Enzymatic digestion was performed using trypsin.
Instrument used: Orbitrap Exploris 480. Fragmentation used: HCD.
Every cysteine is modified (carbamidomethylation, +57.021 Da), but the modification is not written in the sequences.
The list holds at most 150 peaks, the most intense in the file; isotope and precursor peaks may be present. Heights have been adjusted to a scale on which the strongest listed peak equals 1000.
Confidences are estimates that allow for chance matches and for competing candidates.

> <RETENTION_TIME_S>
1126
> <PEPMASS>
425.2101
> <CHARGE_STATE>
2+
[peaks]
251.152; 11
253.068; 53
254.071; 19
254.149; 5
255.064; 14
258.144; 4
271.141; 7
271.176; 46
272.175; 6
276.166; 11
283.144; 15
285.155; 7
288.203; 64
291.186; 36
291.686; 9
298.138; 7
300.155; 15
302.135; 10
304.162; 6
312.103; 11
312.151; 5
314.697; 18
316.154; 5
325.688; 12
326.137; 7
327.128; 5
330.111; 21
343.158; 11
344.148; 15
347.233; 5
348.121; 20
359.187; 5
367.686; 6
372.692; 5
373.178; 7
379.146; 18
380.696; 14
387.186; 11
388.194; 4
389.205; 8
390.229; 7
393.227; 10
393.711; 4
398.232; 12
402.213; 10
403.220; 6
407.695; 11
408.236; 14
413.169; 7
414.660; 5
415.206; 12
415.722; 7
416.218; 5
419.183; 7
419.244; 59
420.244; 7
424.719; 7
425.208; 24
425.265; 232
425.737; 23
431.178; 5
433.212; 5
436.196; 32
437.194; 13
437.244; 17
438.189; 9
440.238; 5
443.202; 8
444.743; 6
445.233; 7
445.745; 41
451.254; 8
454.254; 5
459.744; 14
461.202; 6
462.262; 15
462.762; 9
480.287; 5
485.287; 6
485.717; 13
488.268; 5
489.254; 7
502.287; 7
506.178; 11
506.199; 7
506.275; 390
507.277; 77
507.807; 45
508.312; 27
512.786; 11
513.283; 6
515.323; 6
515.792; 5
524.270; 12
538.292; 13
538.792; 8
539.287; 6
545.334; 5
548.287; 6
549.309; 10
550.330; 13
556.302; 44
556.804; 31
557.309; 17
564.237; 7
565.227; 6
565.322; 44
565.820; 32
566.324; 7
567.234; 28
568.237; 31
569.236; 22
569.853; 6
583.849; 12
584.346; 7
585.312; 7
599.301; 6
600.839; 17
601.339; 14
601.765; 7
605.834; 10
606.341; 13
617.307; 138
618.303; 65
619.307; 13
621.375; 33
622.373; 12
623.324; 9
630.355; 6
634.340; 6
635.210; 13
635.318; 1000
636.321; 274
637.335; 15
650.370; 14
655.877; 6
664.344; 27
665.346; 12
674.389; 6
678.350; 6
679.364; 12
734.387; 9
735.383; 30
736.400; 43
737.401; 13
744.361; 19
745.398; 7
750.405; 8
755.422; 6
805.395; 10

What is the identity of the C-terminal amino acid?
Arginine, written R.

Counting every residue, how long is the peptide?
Number of residues: 7.

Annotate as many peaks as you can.
288.203 y2 +IR; 419.244 y3 +M; 506.275 y4 +S; 635.318 y5 +E; 734.387 y6 +V; 344.148 b3 +DVE; 431.178 b4 +S; 271.176 y2-NH3; 402.213 y3-NH3; 488.268 y4-H2O; 489.254 y4-NH3; 617.307 y5-H2O; 359.187 y6-NH3++; 326.137 b3-H2O; 413.169 b4-H2O; 316.154 a3; 425.208 parent++; 330.111 ESM-H2O internal; 348.121 ESM internal; 420.244 y3 M+1; 507.277 y4 M+1; 636.321 y5 M+1

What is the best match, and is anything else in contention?
DVESMIR - 0.99

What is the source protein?
ATP-dependent protease ATPase subunit HslU (hslU, Q1D801), residues 95 to 101.

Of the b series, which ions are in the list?
b3 and b4.